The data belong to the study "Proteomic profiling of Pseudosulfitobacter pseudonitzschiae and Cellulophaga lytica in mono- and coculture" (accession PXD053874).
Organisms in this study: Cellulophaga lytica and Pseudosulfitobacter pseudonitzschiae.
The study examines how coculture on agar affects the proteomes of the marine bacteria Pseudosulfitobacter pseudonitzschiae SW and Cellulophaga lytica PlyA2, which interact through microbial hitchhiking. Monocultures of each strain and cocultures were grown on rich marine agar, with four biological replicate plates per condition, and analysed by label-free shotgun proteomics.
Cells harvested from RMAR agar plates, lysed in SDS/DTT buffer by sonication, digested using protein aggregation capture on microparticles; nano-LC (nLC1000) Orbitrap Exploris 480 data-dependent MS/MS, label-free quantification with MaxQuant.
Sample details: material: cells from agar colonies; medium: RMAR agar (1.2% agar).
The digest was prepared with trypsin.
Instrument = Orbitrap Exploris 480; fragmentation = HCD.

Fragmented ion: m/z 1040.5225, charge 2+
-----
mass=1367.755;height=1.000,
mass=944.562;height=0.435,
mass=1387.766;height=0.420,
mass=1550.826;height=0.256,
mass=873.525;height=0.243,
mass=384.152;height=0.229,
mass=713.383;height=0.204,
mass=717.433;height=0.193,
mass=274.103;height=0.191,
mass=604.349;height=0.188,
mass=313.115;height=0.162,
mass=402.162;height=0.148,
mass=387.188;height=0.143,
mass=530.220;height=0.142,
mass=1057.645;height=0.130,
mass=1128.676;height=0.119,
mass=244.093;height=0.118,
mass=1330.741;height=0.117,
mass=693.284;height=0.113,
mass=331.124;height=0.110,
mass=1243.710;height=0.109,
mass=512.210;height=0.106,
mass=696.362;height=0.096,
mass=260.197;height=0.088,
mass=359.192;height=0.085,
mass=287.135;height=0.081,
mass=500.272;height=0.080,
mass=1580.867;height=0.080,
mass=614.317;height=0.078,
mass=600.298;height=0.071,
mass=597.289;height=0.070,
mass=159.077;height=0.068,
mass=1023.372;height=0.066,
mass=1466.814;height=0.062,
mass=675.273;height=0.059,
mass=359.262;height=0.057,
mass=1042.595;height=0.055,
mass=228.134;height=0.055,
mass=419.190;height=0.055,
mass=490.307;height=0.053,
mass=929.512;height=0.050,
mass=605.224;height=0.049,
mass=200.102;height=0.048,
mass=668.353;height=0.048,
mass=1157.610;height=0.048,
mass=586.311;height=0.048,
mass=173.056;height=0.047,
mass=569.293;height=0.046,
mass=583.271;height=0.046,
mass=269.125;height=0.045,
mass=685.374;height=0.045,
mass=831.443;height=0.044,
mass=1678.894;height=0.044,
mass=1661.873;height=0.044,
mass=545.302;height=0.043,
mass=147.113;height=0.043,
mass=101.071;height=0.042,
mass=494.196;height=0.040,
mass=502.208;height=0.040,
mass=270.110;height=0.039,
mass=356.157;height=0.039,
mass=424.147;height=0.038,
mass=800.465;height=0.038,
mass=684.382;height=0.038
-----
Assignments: y1 +K at 147.113; y2 +L at 260.197; y3 +V at 359.262; y4 +M at 490.307; y5 +N at 604.349; y6 +I at 717.433; y8 +GV at 873.525; y9 +A at 944.562; y10 +I at 1057.645; y11 +A at 1128.676; y12 +D at 1243.710; y13 +S at 1330.741; y14 +G at 1387.766; y15 +Y at 1550.826; y16 +Q at 1678.894; b2 +DG at 173.056; b3 +A at 244.093; b4 +S at 331.124; b5 +A at 402.162; b6 +Q at 530.220; b7 +Y at 693.284; y14-H2O^2+ at 685.374; b4-H2O at 313.115; b5-H2O at 384.152; b6-H2O at 512.210; b7-H2O at 675.273; internal AQ at 200.102; internal IN at 228.134; internal SAQ-H2O at 269.125; internal SAQ at 287.135; immonium Q at 101.071
Best candidate: DGASAQYGSDAIAGVINMVLK, almost certain, 99%
Mods: none
Calculated monoisotopic mass: 2079.0307 Da
Error: -0.1 ppm
Bond coverage: 18 of 20
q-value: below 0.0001
From protein: Outer membrane insertion C-terminal signal (Celly_1643, F0RAC3)
Position in protein: 224-244
Residues whose order the peaks leave open: D1-G2, G14-V15
Probable second peptide in the scan: SADILNVPIDLEAAIEIAGR/2 at m/z 1040.57, with b2 at 159.077; b3 at 274.103; b4 at 387.188; b5 at 500.272; y5 at 545.302; b6 at 614.317; b7 at 713.383; y8 at 800.465; y9 at 929.512; y10 at 1042.595; y11 at 1157.610; y13 at 1367.755; y14 at 1466.814; y15 at 1580.867